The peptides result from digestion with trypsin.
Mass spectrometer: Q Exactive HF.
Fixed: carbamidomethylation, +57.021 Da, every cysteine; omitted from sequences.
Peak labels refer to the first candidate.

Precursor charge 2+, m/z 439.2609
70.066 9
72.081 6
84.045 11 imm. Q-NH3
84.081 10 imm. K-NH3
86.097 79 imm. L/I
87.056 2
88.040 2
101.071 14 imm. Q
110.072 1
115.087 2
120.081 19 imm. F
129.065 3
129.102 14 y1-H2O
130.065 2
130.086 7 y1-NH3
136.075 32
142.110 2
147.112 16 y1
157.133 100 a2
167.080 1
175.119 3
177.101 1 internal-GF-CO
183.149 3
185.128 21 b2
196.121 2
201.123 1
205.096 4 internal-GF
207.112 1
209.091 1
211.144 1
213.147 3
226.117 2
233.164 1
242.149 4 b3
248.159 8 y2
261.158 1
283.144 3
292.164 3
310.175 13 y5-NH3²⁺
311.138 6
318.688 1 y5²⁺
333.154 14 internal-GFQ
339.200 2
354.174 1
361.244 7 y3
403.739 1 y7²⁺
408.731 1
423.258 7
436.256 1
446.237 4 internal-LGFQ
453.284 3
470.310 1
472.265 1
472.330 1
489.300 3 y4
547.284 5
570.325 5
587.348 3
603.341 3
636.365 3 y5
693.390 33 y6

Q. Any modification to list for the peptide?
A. No.

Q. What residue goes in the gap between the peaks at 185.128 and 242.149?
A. Taking the difference yields 57.021, in agreement with glycine (G), residue mass 57.021.

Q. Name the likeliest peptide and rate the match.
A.
* ALGFQLTK - high, 99%

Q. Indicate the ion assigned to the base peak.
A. m/z 157.133: a2, the first 2 residues (AL), charge 1+, minus CO.